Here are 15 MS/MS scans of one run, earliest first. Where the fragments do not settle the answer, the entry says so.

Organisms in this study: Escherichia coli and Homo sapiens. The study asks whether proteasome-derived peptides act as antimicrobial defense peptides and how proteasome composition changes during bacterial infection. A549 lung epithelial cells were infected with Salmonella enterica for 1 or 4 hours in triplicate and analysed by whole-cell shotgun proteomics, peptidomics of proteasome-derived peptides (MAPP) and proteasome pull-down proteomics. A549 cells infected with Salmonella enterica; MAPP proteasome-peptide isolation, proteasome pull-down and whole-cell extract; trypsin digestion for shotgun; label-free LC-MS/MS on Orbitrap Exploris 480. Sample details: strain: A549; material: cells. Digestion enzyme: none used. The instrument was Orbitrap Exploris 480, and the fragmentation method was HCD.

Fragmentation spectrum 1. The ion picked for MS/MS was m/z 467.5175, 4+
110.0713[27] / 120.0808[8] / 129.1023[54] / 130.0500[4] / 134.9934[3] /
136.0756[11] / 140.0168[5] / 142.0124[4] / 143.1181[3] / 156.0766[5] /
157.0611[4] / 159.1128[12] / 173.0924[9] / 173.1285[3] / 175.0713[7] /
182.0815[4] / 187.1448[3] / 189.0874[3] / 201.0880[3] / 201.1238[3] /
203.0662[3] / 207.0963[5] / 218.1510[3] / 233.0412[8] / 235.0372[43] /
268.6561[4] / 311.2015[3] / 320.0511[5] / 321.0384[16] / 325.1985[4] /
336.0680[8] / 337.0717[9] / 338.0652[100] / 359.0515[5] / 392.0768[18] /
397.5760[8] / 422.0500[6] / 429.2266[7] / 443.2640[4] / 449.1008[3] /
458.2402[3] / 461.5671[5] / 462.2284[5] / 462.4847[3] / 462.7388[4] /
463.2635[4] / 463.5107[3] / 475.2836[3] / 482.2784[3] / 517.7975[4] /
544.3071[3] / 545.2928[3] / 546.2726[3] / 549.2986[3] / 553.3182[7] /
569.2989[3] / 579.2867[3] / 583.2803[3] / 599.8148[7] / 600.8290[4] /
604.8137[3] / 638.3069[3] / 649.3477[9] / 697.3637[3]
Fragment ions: {"207.10": "y(2) +TS", "649.35": "y(6)", "268.66": "b(4)++", "325.20": "b(5)++ +L", "482.28": "b(8)++ +EGK", "517.80": "b(9)++ +A", "553.32": "b(10)++ +A", "189.09": "y(2)-H2O", "544.31": "y(5)-H2O", "545.29": "y(5)-NH3", "600.83": "y(12)-H2O++", "463.26": "p-NH3++++", "110.07": "immonium H", "463.51": "p-NH3++++ isotope"}
Top candidate: RKNHLEGKAAISNKITS (90%)
PTMs: none | Backbone bonds with an ion: 7 of 16 | Taxon: Homo sapiens | Observed mass: 1866.041 Da | Order taken from the database: R1-H4, E6-K8, S12-I15, T16-S17

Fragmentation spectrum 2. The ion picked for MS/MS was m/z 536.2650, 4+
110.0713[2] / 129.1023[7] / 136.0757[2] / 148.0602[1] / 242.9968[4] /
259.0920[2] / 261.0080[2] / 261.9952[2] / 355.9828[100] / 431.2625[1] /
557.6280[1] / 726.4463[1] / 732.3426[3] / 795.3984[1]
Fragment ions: {"148.06": "y(1) +E", "732.34": "y(6)", "259.09": "y(2)-H2O", "795.40": "y(14)-H2O++"}
Top candidate: SKDGFSKSMVNTKPEKTEE (60%); alternatively anything else (40%)
Observed mass: 2141.031 Da

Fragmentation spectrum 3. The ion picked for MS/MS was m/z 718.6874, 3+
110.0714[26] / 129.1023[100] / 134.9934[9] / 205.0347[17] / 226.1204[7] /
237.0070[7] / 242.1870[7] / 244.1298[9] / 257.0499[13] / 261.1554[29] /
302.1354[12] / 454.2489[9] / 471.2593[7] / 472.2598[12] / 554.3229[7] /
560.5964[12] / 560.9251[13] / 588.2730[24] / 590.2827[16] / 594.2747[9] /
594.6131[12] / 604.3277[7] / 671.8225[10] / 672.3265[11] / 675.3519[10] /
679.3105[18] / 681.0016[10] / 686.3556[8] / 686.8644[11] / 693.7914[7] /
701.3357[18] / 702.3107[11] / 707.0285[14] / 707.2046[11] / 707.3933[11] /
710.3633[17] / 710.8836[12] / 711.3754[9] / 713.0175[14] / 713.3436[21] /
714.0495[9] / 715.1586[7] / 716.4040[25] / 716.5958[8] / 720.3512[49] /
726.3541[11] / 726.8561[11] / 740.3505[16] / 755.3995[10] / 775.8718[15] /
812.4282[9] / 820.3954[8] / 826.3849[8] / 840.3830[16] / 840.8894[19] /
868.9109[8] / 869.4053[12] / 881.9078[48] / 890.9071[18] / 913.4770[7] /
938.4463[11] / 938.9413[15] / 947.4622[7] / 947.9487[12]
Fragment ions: {"261.16": "y(2) +KN", "604.33": "y(5) +ETI", "755.40": "b(6)", "812.43": "b(7) +G", "913.48": "b(8) +T", "590.28": "b(10)++ +HE", "671.82": "b(11)++ +Y", "740.35": "b(12)++ +H", "775.87": "b(13)++ +A", "840.38": "b(14)++ +E", "890.91": "b(15)++ +T", "947.46": "b(16)++ +I", "244.13": "y(2)-NH3", "881.91": "b(15)-H2O++", "938.45": "b(16)-H2O++", "938.94": "b(16)-NH3++", "713.02": "p-NH3+++", "302.14": "internal AET", "110.07": "immonium H", "672.33": "b(11)++ isotope", "840.89": "b(14)++ isotope"}
Top candidate: RLNFSHGTHEYHAETIKN (99%)
PTMs: none | Backbone bonds with an ion: 10 of 17 | Taxon: Homo sapiens | Observed mass: 2153.040 Da | Order taken from the database: R1-H6, H9-E10, K17-N18

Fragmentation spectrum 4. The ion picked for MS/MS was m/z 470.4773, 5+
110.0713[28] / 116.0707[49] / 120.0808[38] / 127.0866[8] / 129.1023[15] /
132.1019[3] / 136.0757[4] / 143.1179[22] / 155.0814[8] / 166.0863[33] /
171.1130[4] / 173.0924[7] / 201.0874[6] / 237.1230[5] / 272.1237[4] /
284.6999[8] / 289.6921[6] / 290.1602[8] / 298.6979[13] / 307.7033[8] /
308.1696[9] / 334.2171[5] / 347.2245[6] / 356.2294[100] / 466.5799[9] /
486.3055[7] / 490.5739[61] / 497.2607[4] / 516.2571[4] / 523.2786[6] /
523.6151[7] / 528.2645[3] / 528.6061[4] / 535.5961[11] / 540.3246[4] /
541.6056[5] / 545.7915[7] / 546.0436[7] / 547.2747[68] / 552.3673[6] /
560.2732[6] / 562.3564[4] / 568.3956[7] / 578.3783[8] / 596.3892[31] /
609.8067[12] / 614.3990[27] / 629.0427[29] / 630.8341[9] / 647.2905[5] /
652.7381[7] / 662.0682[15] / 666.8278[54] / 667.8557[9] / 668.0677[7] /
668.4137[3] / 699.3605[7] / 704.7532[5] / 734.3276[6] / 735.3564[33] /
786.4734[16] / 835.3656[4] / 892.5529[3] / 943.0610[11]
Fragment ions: {"166.09": "y(1) +F", "237.12": "y(2) +A", "201.09": "b(2) +AE", "272.12": "b(3) +A", "943.06": "b(18)++", "629.04": "b(18)+++", "662.07": "b(19)+++ +V", "704.75": "b(20)+++ +Q", "173.09": "a(2)", "110.07": "immonium H", "120.08": "immonium F"}
Top candidate: AEALIKHKPSVKGRAQLGVQAF (90%)
PTMs: none | Backbone bonds with an ion: 6 of 21 | Taxon: Homo sapiens | Observed mass: 2347.350 Da | Order taken from the database: A1-E2, L4-G18

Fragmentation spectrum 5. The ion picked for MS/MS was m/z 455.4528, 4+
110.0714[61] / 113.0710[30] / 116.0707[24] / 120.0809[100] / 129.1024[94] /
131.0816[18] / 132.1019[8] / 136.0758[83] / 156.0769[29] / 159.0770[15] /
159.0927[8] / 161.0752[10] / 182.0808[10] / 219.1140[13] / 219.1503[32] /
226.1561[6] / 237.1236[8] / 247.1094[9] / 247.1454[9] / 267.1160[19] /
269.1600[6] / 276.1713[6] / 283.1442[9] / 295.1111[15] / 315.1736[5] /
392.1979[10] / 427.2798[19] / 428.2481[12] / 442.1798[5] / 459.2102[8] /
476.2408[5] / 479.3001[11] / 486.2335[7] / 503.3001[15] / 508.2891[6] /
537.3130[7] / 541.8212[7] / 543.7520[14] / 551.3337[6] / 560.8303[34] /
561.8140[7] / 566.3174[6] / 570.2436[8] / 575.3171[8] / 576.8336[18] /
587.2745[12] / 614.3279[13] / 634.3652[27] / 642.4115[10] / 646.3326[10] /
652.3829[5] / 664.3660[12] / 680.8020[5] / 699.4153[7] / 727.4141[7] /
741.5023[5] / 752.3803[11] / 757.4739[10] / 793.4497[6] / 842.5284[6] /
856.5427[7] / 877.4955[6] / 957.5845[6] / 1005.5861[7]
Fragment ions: {"646.33": "y(6)", "392.20": "y(7)++ +H", "486.23": "y(9)++ +ST", "543.75": "y(10)++ +D", "295.11": "b(2) +YM", "442.18": "b(3) +F", "570.24": "b(4) +Q", "159.08": "y(2)-H2O", "680.80": "y(12)-NH3++", "267.12": "a(2)", "110.07": "immonium H", "120.08": "immonium F", "136.08": "immonium Y"}
Top candidate: YMFQYDSTHGKFHGT (99%)
PTMs: none | Backbone bonds with an ion: 7 of 14 | Taxon: Homo sapiens | Observed mass: 1817.782 Da | Order taken from the database: Y1-M2, S7-T8, G10-T15

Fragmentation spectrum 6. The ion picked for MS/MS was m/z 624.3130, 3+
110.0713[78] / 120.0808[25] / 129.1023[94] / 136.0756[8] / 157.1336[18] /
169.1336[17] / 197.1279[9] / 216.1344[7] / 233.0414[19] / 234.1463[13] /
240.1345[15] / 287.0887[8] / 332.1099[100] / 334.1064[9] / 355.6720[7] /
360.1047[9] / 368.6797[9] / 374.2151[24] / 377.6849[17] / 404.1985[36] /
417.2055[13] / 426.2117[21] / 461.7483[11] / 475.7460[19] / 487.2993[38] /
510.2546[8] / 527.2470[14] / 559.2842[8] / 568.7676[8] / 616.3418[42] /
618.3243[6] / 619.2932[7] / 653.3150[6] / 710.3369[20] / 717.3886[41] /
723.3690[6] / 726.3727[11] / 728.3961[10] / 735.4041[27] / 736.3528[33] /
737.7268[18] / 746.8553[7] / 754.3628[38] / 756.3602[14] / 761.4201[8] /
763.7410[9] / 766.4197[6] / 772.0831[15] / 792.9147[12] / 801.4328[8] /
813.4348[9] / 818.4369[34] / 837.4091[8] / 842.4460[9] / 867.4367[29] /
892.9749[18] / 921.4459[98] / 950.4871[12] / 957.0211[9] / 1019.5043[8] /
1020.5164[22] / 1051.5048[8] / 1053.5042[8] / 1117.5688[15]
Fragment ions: {"374.22": "y(4)", "487.30": "y(5) +L", "616.34": "y(6) +E", "717.39": "y(7) +T", "818.44": "y(8) +T", "921.45": "y(9) +C", "1020.52": "y(10) +V", "1117.57": "y(11) +P", "559.28": "y(11)++", "867.44": "y(16)++", "653.32": "b(5)", "754.36": "b(6) +T", "377.68": "b(6)++", "426.21": "b(7)++ +P", "950.49": "b(8) +V", "475.75": "b(8)++", "527.25": "b(9)++ +C", "736.35": "b(6)-H2O", "368.68": "b(6)-H2O++", "417.21": "b(7)-H2O++", "568.77": "b(10)-H2O++", "619.29": "b(11)-H2O++", "726.37": "a(6)", "169.13": "internal PV-CO", "197.13": "internal PV", "110.07": "immonium H", "120.08": "immonium F"}
Top candidate: HPRDFTPVCTTELGRAA (99%)
PTMs: none | Backbone bonds with an ion: 10 of 16 | Taxon: Homo sapiens | Observed mass: 1869.917 Da | Order taken from the database: P2-F5, G14-A17

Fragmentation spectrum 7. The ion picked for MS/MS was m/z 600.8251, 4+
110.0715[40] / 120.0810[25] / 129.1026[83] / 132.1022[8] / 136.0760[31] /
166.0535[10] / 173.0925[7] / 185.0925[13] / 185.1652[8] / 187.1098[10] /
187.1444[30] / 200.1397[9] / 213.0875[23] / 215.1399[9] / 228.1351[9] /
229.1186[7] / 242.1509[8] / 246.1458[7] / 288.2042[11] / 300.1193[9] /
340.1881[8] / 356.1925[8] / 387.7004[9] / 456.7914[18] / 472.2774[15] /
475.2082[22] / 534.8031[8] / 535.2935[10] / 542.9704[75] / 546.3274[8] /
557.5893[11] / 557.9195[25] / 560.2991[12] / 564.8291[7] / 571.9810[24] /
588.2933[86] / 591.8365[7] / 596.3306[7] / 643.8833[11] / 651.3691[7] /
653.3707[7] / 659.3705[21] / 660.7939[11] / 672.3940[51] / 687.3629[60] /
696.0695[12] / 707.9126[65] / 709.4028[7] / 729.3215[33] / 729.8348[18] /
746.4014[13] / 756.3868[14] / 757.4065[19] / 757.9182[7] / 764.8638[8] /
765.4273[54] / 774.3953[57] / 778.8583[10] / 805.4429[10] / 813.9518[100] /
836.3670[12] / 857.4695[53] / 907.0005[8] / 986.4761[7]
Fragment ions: {"132.10": "y(1) +L", "288.20": "y(2) +R", "643.88": "y(12)++", "672.39": "y(13)++ +G", "707.91": "y(14)++ +A", "472.28": "y(14)+++", "765.43": "y(15)++ +D", "813.95": "y(16)++ +P", "542.97": "y(16)+++", "857.47": "y(17)++ +S", "571.98": "y(17)+++", "907.00": "y(18)++ +V", "475.21": "b(4)", "588.29": "b(5) +I", "687.36": "b(6) +V", "774.40": "b(7) +S", "387.70": "b(7)++", "986.48": "b(9) +PD", "805.44": "y(16)-NH3++", "756.39": "b(7)-H2O", "560.30": "a(5)", "659.37": "a(6)", "746.40": "a(7)", "185.09": "internal SP", "187.11": "internal VS", "187.14": "internal TI-CO", "200.14": "internal AK", "213.09": "internal PD", "215.14": "internal TI", "300.12": "internal SPD"}
Top candidate: RNCTIVSPDAGGAKRVTSIADRL (90%)
PTMs: none | Backbone bonds with an ion: 10 of 22 | Taxon: Homo sapiens | Observed mass: 2399.271 Da | Order taken from the database: R1-T4, G12-D21

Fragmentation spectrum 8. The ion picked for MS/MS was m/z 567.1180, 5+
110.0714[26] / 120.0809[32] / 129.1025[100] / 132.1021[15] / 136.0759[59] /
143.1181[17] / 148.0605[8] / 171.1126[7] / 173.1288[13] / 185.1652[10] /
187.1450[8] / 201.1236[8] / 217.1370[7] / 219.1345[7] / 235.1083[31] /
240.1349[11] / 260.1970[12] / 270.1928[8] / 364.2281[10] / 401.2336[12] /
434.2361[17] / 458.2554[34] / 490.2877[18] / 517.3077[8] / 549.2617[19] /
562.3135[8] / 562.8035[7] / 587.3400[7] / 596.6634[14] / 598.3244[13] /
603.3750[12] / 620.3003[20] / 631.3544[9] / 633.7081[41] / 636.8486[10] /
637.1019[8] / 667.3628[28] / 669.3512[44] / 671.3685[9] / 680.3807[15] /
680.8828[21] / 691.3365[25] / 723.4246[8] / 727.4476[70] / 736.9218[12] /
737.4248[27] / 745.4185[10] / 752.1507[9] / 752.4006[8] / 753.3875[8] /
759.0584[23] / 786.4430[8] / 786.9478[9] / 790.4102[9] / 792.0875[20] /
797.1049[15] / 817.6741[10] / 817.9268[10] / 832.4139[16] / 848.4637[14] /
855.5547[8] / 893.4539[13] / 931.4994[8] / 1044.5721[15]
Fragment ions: {"132.10": "y(1) +I", "517.31": "y(4) +QRT", "727.45": "y(6) +PI", "364.23": "y(6)++", "633.71": "y(16)+++", "270.19": "b(2) +RI", "401.23": "b(3) +M", "201.12": "b(3)++", "458.26": "b(4) +G", "669.35": "b(6) +PN", "832.41": "b(7) +Y", "136.08": "immonium Y"}
Top candidate: RIMGPNYTPGKKEDLYLKPIQRTI (90%)
PTMs: none | Backbone bonds with an ion: 9 of 23 | Taxon: Homo sapiens | Observed mass: 2830.554 Da | Order taken from the database: R1-I2, P5-N6, P9-K18, P19-I20, Q21-T23
Probable second peptide in the scan: TTTLAFKFRHGVIVAADSRAT (4+), giving y(4) 434.24, y(5) 549.26, y(6) 620.30, y(7) 691.34, y(8) 790.41

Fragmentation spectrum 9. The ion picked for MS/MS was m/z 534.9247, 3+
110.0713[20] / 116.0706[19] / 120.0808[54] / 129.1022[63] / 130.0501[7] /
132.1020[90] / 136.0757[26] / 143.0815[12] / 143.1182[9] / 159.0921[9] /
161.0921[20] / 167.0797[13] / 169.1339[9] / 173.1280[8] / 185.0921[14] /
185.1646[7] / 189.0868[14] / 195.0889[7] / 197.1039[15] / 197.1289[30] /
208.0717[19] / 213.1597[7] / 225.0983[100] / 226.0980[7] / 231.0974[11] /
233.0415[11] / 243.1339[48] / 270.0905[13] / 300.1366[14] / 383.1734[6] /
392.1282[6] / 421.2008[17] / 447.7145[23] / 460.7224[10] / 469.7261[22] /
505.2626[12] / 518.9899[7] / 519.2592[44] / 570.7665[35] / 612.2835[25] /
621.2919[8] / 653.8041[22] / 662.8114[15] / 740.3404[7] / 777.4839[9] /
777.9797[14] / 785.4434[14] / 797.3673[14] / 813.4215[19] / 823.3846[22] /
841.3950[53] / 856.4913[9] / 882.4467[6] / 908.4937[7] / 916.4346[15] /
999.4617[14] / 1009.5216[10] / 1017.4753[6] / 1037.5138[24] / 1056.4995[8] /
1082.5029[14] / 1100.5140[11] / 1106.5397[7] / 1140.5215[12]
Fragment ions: {"132.10": "y(1) +L", "225.10": "b(2) +SH", "740.34": "b(6)", "841.40": "b(7) +T", "421.20": "b(7)++", "469.73": "b(8)++ +P", "1037.51": "b(9) +V", "519.26": "b(9)++", "1140.52": "b(10) +C", "570.77": "b(10)++", "621.29": "b(11)++ +T", "243.13": "y(2)-H2O", "823.38": "b(7)-H2O", "460.72": "b(8)-H2O++", "612.28": "b(11)-H2O++", "662.81": "b(12)-H2O++", "197.10": "a(2)", "1009.52": "a(9)", "169.13": "internal PV-CO", "197.13": "internal PV", "231.10": "internal TE", "300.14": "internal PVC", "110.07": "immonium H", "120.08": "immonium F"}
Top candidate: SHPRDFTPVCTTEL (99%)
PTMs: none | Backbone bonds with an ion: 8 of 13 | Taxon: Homo sapiens | Observed mass: 1601.752 Da | Order taken from the database: S1-H2, P3-F6, T12-E13

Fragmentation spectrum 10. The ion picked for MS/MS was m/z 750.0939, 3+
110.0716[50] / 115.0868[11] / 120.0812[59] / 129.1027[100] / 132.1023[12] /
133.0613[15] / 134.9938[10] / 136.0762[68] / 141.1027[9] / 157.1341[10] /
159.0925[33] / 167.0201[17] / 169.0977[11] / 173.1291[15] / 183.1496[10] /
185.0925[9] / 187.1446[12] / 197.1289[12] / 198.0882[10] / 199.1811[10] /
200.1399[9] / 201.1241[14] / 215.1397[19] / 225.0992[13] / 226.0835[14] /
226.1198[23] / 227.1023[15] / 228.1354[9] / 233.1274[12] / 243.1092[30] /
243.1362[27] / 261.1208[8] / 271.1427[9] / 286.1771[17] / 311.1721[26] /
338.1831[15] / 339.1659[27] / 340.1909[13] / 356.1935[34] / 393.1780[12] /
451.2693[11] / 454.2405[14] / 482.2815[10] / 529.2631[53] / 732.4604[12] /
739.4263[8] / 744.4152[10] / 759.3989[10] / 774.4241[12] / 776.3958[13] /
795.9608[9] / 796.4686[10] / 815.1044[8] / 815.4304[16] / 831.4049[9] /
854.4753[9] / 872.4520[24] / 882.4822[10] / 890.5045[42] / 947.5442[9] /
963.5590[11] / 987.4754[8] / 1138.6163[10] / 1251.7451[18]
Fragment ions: {"529.26": "y(5)", "890.50": "y(19)++", "243.11": "b(2) +QN", "356.19": "b(3) +I", "225.10": "b(2)-H2O", "226.08": "b(2)-NH3", "338.18": "b(3)-H2O", "339.17": "b(3)-NH3", "451.27": "b(4)-H2O", "744.42": "p-NH3+++", "228.14": "internal AVG"}
Top candidate: QNIIPASTGAAKAVGKVIPELNG (60%); alternatively anything else (40%)
Observed mass: 2247.260 Da

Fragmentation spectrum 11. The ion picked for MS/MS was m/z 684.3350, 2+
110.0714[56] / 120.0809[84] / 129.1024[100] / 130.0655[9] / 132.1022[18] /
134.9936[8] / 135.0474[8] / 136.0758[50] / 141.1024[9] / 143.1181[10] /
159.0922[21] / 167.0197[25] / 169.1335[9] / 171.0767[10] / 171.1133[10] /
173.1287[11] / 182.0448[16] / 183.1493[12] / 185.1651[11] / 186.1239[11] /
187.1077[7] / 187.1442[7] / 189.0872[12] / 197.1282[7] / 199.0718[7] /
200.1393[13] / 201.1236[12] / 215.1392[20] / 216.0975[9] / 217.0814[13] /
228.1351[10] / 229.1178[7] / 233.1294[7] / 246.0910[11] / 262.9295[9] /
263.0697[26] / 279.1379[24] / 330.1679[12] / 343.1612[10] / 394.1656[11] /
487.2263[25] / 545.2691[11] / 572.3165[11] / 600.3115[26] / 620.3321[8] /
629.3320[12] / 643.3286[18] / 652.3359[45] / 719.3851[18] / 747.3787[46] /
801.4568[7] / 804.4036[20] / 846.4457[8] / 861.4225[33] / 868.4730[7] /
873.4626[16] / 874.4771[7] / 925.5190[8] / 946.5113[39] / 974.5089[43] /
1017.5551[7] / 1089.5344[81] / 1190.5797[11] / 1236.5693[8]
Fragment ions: {"132.10": "y(1) +L", "279.14": "y(2) +M[+15.9949]", "394.17": "y(3) +D", "217.08": "b(2) +SE", "487.23": "b(4) +NR", "600.31": "b(5) +I", "747.38": "b(6) +F", "804.40": "b(7) +G", "861.42": "b(8) +G", "974.51": "b(9) +L", "1089.53": "b(10) +D", "545.27": "b(10)++", "1236.57": "b(11) +M[+15.9949]", "215.14": "y(2)-CH4SO", "330.17": "y(3)-CH4SO", "199.07": "b(2)-H2O", "189.09": "a(2)", "572.32": "a(5)", "719.39": "a(6)", "946.51": "a(9)", "652.34": "p-CH4SO++", "228.14": "internal GGL", "343.16": "internal GGLD", "120.08": "immonium F"}
Top candidate: SENRIFGGLDM[+15.9949]L (99%)
PTMs: oxidation on M11 | Backbone bonds with an ion: 9 of 11 | Taxon: Homo sapiens | Observed mass: 1366.655 Da | Order taken from the database: S1-E2, N3-R4

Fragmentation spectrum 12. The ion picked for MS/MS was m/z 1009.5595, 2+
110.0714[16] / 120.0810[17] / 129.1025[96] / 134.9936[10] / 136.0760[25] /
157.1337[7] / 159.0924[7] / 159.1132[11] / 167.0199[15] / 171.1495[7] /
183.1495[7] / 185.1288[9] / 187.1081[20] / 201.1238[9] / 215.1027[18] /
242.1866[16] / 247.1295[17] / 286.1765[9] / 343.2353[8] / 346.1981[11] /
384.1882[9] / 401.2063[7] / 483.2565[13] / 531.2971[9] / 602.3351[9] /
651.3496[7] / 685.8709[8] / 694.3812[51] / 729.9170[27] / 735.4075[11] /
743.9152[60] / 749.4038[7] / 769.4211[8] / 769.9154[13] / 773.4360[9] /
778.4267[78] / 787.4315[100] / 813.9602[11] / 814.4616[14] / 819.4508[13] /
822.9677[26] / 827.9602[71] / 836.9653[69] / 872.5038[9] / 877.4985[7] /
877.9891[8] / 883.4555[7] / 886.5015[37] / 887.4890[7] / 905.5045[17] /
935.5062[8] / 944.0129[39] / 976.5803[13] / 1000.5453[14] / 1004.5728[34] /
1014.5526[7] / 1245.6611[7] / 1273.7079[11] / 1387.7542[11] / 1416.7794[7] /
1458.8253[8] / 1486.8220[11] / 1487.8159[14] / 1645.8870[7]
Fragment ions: {"247.13": "y(2) +DL", "346.20": "y(3) +V", "1014.55": "y(10)", "1416.78": "y(13) +FRV", "1487.82": "y(14) +A", "242.19": "b(2) +KL", "343.24": "b(3) +T", "531.30": "b(5) +GM", "602.34": "b(6) +A", "749.40": "b(7) +F", "905.50": "b(8) +R", "1004.57": "b(9) +V", "1273.71": "b(12) +PTA", "1387.75": "b(13) +N", "694.38": "b(13)++", "1486.82": "b(14) +V", "743.92": "b(14)++", "787.43": "b(15)++ +S", "836.97": "b(16)++ +V", "886.50": "b(17)++ +V", "944.01": "b(18)++ +D", "887.49": "b(8)-H2O", "685.87": "b(13)-NH3++", "735.41": "b(14)-NH3++", "778.43": "b(15)-H2O++", "827.96": "b(16)-H2O++", "877.50": "b(17)-H2O++", "877.99": "b(17)-NH3++", "935.51": "b(18)-NH3++", "976.58": "a(9)", "1458.83": "a(14)", "159.11": "internal VS-CO", "187.11": "internal VS", "215.10": "internal VD", "286.18": "internal VSV", "384.19": "internal PTAN", "401.21": "internal SVVD", "483.26": "internal PTANV", "120.08": "immonium F"}
Top candidate: KLTGMAFRVPTANVSVVDL (99%)
PTMs: none | Backbone bonds with an ion: 14 of 18 | Taxon: Homo sapiens | Observed mass: 2017.104 Da | Order taken from the database: K1-L2, G4-M5, P10-A12

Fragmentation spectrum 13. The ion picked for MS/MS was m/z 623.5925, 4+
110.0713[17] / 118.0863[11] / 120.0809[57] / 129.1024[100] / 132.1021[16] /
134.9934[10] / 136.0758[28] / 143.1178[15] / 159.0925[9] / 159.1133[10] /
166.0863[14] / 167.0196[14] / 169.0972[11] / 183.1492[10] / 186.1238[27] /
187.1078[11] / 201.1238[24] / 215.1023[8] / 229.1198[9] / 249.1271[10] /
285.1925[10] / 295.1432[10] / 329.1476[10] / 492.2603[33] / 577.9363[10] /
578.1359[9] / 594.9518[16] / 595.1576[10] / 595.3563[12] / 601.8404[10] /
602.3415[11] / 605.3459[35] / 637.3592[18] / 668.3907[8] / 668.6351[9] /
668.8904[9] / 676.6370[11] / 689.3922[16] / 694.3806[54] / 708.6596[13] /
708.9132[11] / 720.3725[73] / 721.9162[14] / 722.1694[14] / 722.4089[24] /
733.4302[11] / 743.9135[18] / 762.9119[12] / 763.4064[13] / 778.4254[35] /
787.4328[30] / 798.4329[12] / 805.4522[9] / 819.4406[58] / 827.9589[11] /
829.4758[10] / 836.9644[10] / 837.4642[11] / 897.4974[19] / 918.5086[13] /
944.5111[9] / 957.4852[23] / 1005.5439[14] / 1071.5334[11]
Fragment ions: {"132.10": "y(1) +L", "492.26": "y(4) +TCR", "605.35": "y(5) +L", "720.37": "y(6) +D", "819.44": "y(7) +V", "918.51": "y(8) +V", "1005.54": "y(9) +S", "601.84": "b(11)++", "637.36": "b(12)++ +A", "694.38": "b(13)++ +N", "743.91": "b(14)++ +V", "787.43": "b(15)++ +S", "836.96": "b(16)++ +V", "778.43": "b(15)-H2O++", "827.96": "b(16)-H2O++", "159.11": "internal VS-CO", "169.10": "internal VS-H2O", "187.11": "internal VS", "201.12": "internal DL-CO", "215.10": "internal VD", "229.12": "internal DL", "120.08": "immonium F", "602.34": "b(11)++ isotope", "837.46": "b(16)++ isotope"}
Top candidate: KLTGMAFRVPTANVSVVDLTCRL (99%)
PTMs: none | Backbone bonds with an ion: 10 of 22 | Taxon: Homo sapiens | Observed mass: 2490.341 Da | Order taken from the database: K1-T11, T20-R22

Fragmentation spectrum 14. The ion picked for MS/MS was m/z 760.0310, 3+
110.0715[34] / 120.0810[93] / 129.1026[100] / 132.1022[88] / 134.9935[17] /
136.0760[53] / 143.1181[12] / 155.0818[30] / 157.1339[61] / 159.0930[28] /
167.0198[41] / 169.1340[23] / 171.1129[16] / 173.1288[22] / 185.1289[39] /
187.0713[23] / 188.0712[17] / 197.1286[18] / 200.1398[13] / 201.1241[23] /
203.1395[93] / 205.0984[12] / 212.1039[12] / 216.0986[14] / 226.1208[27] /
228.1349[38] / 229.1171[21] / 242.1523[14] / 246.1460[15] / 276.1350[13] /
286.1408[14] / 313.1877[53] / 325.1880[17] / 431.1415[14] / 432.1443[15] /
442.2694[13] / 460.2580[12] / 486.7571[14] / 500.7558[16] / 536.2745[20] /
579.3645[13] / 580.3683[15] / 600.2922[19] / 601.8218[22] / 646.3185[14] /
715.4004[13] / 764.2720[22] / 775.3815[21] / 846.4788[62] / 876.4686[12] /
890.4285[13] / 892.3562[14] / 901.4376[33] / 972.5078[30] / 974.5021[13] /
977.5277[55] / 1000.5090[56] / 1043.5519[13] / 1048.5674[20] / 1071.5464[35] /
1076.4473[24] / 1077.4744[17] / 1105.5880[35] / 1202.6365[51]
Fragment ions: {"132.10": "y(1) +L", "203.14": "y(2) +A", "846.48": "y(8)", "977.53": "y(9) +M", "1048.57": "y(10) +A", "1105.59": "y(11) +G", "1202.64": "y(12) +P", "601.82": "y(12)++", "185.13": "b(2) +AL", "313.19": "b(3) +Q", "460.26": "b(4) +F", "646.32": "b(6) +GE", "1076.45": "b(10)", "157.13": "a(2)", "226.12": "internal PGA", "228.13": "internal GVA", "431.14": "internal GEED", "600.29": "internal PGAMSR", "120.08": "immonium F"}
Top candidate: ALQFGEEDADPGAMSRPFGVAL (99%)
PTMs: none | Backbone bonds with an ion: 11 of 21 | Taxon: Homo sapiens | Observed mass: 2277.071 Da | Order taken from the database: A1-L2, G5-E6, E7-D10, S15-V20

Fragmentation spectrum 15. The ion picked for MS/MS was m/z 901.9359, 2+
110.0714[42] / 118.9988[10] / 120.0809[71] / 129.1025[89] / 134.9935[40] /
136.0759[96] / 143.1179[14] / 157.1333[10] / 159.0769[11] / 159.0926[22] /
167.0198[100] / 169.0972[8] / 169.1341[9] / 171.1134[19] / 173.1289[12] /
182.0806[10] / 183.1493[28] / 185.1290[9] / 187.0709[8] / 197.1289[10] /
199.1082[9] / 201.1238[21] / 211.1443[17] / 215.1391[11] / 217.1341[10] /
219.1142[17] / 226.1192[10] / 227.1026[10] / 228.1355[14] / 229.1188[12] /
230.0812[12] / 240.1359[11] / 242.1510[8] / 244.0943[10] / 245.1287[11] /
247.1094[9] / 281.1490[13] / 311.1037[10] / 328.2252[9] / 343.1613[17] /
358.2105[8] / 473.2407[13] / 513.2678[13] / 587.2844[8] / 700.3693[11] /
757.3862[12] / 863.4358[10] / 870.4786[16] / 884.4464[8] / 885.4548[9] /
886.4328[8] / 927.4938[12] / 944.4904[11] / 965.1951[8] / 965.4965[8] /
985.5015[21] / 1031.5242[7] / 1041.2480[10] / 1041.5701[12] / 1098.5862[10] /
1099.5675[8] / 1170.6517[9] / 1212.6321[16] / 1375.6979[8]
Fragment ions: {"182.08": "y(1) +Y", "281.15": "y(2) +V", "171.11": "b(2) +VA", "513.27": "b(5) +IND", "757.39": "b(7) +PF", "870.48": "b(8) +I", "985.50": "b(9) +D", "1098.59": "b(10) +L", "1212.63": "b(11) +N", "1375.70": "b(12) +Y", "143.12": "a(2)", "343.16": "internal IND", "358.21": "internal PFI", "473.24": "internal DPFI", "700.37": "internal PFIDLN", "120.08": "immonium F", "136.08": "immonium Y"}
Top candidate: VAINDPFIDLNYM[+15.9949]VY (99%)
PTMs: oxidation on M13 | Backbone bonds with an ion: 10 of 14 | Taxon: Homo sapiens | Observed mass: 1801.857 Da | Order taken from the database: V1-A2, I3-D5, P6-F7